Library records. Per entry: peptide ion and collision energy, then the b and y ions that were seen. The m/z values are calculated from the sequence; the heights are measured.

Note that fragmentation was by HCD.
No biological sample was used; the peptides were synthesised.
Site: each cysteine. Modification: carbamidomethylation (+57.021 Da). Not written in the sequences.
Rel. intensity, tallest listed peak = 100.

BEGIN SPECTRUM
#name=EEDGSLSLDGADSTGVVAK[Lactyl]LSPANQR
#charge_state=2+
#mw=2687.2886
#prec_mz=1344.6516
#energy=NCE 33
175.119: 30 [y1]
585.310: 100 [y5]
672.342: 82 [y6]
785.426: 52 [y7]
985.543: 41 [y8]
1056.580: 65 [y9]
1155.648: 49 [y10]
1311.738: 15 [y12]
1412.786: 16 [y13]
1499.818: 27 [y14]
1614.845: 35 [y15]
1742.903: 30 [y17]
END SPECTRUM

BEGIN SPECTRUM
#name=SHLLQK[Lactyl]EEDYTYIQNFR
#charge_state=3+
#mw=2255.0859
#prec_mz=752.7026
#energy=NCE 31
175.119: 100 [y1]
282.648: 6 [y4 2+]
322.187: 37 [y2]
338.182: 35 [b3]
436.230: 16 [y3]
451.266: 10 [b4]
454.745: 9 [b7 2+]
471.246: 3 [y7 2+]
519.267: 13 [b8 2+]
564.289: 57 [y4]
579.325: 33 [b5]
610.291: 12 [y9 2+]
658.312: 8 [b10 2+]
677.373: 50 [y5]
790.367: 6 [b12 2+]
840.436: 35 [y6]
908.484: 23 [b7]
941.484: 48 [y7]
1037.526: 19 [b8]
1041.494: 5 [b16 2+]
1104.547: 2 [y8]
1219.574: 10 [y9]
1315.616: 5 [b10]
1348.617: 3 [y10]
END SPECTRUM

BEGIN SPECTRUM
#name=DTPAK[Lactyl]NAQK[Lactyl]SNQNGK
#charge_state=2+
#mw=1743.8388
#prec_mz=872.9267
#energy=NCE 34
147.113: 10 [y1]
204.134: 32 [y2]
217.082: 10 [b2]
314.135: 7 [b3]
318.177: 44 [y3]
385.172: 11 [b4]
446.236: 17 [y4]
560.279: 34 [y5]
585.288: 13 [b5]
647.311: 92 [y6]
680.844: 5 [y11 2+]
699.331: 3 [b6]
716.363: 2 [y12 2+]
764.889: 62 [y13 2+]
770.368: 6 [b7]
771.363: 3 [b13 2+]
847.427: 66 [y7]
898.427: 4 [b8]
975.485: 41 [y8]
1046.522: 66 [y9]
1098.543: 3 [b9]
1160.565: 100 [y10]
1360.682: 31 [y11]
1427.676: 2 [b12]
1431.719: 16 [y12]
1528.771: 10 [y13]
END SPECTRUM

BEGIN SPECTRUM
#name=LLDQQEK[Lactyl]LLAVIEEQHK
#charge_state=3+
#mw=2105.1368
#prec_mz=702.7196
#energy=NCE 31
147.113: 29 [y1]
227.175: 40 [b2]
284.172: 28 [y2]
342.202: 44 [b3]
412.230: 13 [y3]
441.738: 3 [y7 2+]
464.243: 14 [b7 2+]
520.785: 25 [b8 2+]
533.798: 3 [y9 2+]
670.315: 32 [y5]
727.362: 28 [b6]
783.400: 100 [y6]
882.468: 37 [y7]
882.978: 7 [y14 2+]
927.478: 65 [b7]
940.492: 10 [y15 2+]
953.505: 72 [y8]
1066.589: 16 [y9]
1179.673: 8 [y10]
END SPECTRUM

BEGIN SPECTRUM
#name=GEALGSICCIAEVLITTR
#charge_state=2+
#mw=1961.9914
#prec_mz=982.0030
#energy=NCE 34
175.119: 100 [y1]
187.071: 7 [b2]
258.108: 11 [b3]
276.167: 9 [y2]
371.193: 12 [b4]
377.214: 26 [y3]
428.214: 15 [b5]
515.246: 37 [b6]
953.492: 13 [y17 2+]
1586.792: 14 [b15]
END SPECTRUM

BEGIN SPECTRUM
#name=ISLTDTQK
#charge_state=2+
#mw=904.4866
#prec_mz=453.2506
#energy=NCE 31
147.113: 9 [y1]
201.123: 42 [b2]
246.127: 1 [y4 2+]
275.171: 6 [y2]
353.193: 3 [y6 2+]
376.219: 14 [y3]
415.255: 1 [b4]
491.246: 13 [y4]
530.282: 1 [b5]
592.294: 35 [y5]
705.378: 52 [y6]
792.410: 100 [y7]
END SPECTRUM

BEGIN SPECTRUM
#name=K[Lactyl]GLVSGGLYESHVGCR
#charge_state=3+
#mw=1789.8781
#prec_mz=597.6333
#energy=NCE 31
175.119: 17 [y1]
258.145: 53 [b2]
279.168: 1 [b5 2+]
314.653: 2 [y5 2+]
371.229: 100 [b3]
392.171: 1 [y3]
470.297: 10 [b4]
474.263: 1 [b9 2+]
491.239: 5 [y4]
557.329: 1 [b5]
589.275: 6 [y10 2+]
617.785: 15 [y11 2+]
628.298: 3 [y5]
650.830: 1 [b12 2+]
671.372: 4 [b7]
767.378: 1 [y14 2+]
784.456: 4 [b8]
795.888: 10 [y15 2+]
947.520: 2 [b9]
1007.436: 1 [y8]
1177.542: 4 [y10]
1234.563: 5 [y11]
END SPECTRUM

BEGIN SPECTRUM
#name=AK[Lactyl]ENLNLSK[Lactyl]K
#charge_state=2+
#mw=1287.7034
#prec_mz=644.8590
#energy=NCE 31
147.113: 40 [y1]
272.160: 88 [b2]
347.229: 25 [y2]
401.203: 27 [b3]
434.261: 53 [y3]
509.282: 2 [y8 2+]
515.246: 13 [b4]
547.345: 11 [y4]
609.340: 10 [y9 2+]
628.330: 15 [b5]
661.388: 56 [y5]
774.472: 19 [y6]
855.457: 4 [b7]
888.515: 49 [y7]
1017.557: 100 [y8]
1142.605: 2 [b9]
END SPECTRUM

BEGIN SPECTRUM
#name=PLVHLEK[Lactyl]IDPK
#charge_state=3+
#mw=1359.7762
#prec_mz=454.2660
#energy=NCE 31
147.113: 36 [y1]
180.100: 19 [y3 2+]
211.144: 9 [b2]
224.139: 14 [b4 2+]
244.166: 100 [y2]
280.681: 1 [b5 2+]
345.203: 1 [b6 2+]
359.193: 1 [y3]
445.261: 54 [b7 2+]
447.271: 12 [b4]
472.277: 1 [y4]
501.803: 1 [b8 2+]
526.293: 5 [y8 2+]
559.316: 15 [b9 2+]
560.355: 6 [b5]
575.827: 1 [y9 2+]
607.843: 2 [b10 2+]
672.393: 5 [y5]
689.398: 15 [b6]
801.435: 2 [y6]
889.514: 17 [b7]
914.519: 1 [y7]
1002.598: 3 [b8]
END SPECTRUM